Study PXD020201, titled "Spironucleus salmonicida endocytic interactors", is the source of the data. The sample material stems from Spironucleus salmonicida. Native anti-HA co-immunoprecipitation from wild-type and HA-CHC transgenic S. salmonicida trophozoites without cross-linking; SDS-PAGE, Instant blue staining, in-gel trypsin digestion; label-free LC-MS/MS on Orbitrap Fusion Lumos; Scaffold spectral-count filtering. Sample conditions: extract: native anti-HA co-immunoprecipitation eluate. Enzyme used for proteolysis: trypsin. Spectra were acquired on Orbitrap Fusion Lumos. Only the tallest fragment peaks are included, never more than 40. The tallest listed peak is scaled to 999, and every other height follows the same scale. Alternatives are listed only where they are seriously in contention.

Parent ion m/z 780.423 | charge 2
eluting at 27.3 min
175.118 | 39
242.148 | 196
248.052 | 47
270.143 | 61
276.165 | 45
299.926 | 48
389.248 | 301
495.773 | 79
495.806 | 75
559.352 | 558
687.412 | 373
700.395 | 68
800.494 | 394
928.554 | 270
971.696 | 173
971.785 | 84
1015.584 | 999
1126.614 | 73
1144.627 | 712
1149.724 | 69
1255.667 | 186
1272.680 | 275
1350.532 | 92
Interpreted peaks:
175.118 → y1
242.148 → IQ internal
270.143 → b3-H2O
276.165 → y2
389.248 → y3
559.352 → y5
687.412 → y6
800.494 → y7
928.554 → y8
1015.584 → y9
1126.614 → y10-H2O
1144.627 → y10
1255.667 → y11-NH3
1272.680 → y11
Peptide: SSIQESQLQGILTR
How sure: 99%
Modified residues: none
Calculated mass: 1558.8315 Da
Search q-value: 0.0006
Source protein: Uncharacterized protein (SS50377_10976, V6LX95)
Location: 359-372
Taxon: Spironucleus salmonicida
Neutral mass: 1558.831 Da
Order taken from the database: S1-I3, G10-I11